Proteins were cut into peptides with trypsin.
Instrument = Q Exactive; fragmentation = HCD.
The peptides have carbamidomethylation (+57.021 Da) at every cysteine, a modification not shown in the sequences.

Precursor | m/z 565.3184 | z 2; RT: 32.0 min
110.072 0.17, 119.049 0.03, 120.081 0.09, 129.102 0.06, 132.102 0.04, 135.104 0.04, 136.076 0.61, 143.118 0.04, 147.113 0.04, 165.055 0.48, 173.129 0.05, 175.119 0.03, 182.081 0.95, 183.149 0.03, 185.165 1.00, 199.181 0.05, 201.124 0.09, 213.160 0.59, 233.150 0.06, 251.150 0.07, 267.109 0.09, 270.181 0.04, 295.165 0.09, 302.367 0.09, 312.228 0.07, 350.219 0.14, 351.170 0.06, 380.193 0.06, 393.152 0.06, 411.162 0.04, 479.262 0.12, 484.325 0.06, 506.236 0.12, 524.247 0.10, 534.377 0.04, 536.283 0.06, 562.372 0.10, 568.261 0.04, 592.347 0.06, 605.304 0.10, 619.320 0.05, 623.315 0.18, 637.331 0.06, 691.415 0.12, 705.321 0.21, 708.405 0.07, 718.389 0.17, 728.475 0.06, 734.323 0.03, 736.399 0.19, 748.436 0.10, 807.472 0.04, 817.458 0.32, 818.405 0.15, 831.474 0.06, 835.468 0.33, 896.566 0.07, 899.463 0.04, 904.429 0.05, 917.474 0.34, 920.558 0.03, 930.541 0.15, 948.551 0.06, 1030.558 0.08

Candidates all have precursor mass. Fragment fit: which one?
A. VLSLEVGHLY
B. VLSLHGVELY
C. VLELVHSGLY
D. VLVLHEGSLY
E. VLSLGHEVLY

Answer: D
Ion types: b and y; matched: 7 for A, 7 for B, 8 for C, 14 for D and 8 for E.

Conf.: 99%
Peak labels:
ion	m/z
y1	182.08
y2	295.17
y5	568.26
y6	705.32
y7	818.41
y8	917.47
y9	1030.56
b2	213.16
b3	312.23
b5	562.37
b6	691.42
b7	748.44
b8	835.47
b9	948.55
y8-H2O	899.46
b8-H2O	817.46
b9-H2O	930.54
a2	185.17
a5	534.38
a8	807.47
a9	920.56
internal SL-CO	173.13
internal SL	201.12
internal LH	251.15
internal HE	267.11
internal VLH	350.22
internal LHE	380.19
internal HEGS	411.16
internal VLHE	479.26
immonium H	110.07
immonium Y	136.08